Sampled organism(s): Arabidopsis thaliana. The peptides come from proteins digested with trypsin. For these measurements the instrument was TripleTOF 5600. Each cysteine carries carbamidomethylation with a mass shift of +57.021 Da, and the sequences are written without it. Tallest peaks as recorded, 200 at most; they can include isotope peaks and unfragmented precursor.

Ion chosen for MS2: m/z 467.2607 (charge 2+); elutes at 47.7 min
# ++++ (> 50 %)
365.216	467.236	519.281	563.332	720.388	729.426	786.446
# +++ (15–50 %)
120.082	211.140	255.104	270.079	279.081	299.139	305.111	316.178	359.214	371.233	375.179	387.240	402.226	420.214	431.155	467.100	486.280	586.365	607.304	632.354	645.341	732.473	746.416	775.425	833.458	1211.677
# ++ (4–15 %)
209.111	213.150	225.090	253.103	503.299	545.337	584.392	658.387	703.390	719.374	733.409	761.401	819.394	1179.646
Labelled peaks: 420.214 is y4, 519.281 is y5, 729.426 is y7, 365.216 is y7^2, 786.446 is y8, 120.082 is Imm-F
Peptide matches:
  FGPLVESGK - 98%
Modifications: none; Chemical formula: C43H68N10O13; Precursor mass error: +10.8 ppm; Explained intensity: 26%; Backbone bonds with an ion: 4 of 8